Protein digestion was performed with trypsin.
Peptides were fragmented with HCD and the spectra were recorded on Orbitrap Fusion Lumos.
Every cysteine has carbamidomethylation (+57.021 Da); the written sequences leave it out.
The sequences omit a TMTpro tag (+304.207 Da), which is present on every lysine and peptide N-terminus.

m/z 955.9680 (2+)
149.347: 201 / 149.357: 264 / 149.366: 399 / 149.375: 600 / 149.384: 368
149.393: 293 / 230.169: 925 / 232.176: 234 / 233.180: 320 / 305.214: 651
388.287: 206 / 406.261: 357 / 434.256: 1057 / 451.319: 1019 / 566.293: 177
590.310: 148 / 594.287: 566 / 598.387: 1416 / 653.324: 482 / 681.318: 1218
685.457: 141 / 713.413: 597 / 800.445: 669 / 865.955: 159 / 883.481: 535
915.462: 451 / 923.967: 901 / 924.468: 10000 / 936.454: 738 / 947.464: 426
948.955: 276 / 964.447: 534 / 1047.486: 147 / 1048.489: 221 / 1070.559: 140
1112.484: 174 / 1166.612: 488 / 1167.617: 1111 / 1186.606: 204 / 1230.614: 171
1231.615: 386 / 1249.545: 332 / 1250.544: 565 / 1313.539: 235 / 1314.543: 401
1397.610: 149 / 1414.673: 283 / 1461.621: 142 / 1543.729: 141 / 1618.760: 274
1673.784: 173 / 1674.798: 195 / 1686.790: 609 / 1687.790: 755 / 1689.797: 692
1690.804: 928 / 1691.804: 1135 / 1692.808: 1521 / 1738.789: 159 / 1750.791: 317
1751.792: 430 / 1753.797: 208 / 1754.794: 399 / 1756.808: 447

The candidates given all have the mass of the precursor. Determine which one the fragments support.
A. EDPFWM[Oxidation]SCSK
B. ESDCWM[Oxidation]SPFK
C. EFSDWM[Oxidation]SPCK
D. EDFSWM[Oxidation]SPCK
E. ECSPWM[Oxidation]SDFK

The peptide is ECSPWM[Oxidation]SDFK (E). A count of matched b and y ions gives 2 for A, 4 for B, 2 for C, 2 for D and 10 for E.

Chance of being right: 0.99
Identified fragments: y1 +K (451.319); y2 +F (598.387); y3 +D (713.413); y4 +S (800.445); y7 +PWM[Oxidation] (1230.614); b1 +E (434.256); b2 +C (594.287); b3 +S (681.318); b5 +PW (964.447); b8 +M[Oxidation]SD (1313.539); y5-CH4SO (883.481); y7-CH4SO (1166.612); b6-CH4SO (1047.486); b8-CH4SO (1249.545); a1 (406.261); a2 (566.293); a3 (653.324); a5 (936.454); prec-CH4SO^2+ (923.967); tag ion (305.214)